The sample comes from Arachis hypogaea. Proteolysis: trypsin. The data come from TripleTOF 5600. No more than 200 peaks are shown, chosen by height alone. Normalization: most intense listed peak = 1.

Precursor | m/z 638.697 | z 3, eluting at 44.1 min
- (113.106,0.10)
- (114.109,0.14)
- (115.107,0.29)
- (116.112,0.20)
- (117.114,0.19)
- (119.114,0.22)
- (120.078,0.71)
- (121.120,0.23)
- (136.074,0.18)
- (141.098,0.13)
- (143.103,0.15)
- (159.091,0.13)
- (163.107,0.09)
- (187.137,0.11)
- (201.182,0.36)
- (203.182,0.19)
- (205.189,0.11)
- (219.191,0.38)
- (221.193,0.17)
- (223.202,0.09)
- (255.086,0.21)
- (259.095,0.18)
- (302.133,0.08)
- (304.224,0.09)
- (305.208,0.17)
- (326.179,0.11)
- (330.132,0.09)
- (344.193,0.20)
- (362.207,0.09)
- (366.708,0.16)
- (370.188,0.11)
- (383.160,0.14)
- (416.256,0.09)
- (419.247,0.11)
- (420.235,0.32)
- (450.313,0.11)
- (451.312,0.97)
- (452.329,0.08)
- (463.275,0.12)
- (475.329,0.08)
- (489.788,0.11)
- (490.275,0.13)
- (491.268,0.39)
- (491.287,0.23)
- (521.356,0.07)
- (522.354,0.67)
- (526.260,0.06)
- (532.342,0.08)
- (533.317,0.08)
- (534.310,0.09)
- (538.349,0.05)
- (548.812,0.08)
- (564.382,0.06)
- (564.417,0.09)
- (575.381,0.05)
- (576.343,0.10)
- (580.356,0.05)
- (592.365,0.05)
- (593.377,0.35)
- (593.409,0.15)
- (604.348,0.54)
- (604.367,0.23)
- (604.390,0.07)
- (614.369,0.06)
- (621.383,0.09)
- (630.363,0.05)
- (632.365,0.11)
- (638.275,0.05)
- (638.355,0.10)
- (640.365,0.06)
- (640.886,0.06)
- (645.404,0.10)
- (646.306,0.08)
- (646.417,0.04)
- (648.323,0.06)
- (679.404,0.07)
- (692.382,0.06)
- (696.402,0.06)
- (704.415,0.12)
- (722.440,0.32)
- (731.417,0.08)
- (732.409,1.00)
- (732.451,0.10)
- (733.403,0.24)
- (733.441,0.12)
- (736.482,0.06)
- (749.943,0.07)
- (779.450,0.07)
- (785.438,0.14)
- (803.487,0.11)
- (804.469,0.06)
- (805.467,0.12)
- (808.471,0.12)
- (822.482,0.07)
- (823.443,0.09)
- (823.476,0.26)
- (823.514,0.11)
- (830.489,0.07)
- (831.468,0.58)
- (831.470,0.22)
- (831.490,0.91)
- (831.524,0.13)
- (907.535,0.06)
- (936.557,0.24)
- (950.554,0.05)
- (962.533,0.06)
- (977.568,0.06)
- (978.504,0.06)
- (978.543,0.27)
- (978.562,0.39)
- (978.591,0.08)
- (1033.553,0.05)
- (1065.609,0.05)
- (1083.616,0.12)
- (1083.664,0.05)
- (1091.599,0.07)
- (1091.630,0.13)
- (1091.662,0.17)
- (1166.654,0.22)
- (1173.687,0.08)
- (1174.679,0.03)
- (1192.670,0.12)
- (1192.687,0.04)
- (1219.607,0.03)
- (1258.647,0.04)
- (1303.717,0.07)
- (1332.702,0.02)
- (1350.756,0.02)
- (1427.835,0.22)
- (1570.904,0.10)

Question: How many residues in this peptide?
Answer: 12 residues in total.

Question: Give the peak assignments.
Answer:
y1 +K[iTRAQ8plex]	451.312
y2 +A	522.354
y3 +A	593.377
y4 +E	722.440
y5 +T	823.476
y6 +L	936.557
y7 +F	1083.616
b1 +[iTRAQ8plex]-D	420.235
b2 +A	491.268
b3 +I	604.367
b4 +Q	732.409
b5 +V	831.490
b6 +F	978.562
b7 +L	1091.630
b8 +T	1192.670
y4-H2O	704.415
y5-H2O	805.467
y7-H2O	1065.609
y7-H2O 2+	533.317
b9-H2O	1303.717
a2	463.275
a5	803.487
a6	950.554
internal TEA	302.133
whole tag	305.208
reporter	113.106
reporter	114.109
reporter	115.107
reporter	116.112
reporter	117.114
reporter	119.114
reporter	121.120

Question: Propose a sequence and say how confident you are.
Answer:
1. [iTRAQ8plex]-DAIQVFLTEAAK[iTRAQ8plex] (confidence 99%)

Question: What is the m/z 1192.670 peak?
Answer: The signal at m/z 1192.670 corresponds to b8, namely the first 8 residues (DAIQVFLT), charge 1+.

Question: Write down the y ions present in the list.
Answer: y1, y2, y3, y4, y5, y6 and y7.

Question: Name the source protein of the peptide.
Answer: VHS domain-containing protein (DS421_19g639300, A0A6B9V3C6), residues 287 to 298; number of other genes with the same peptide: 2.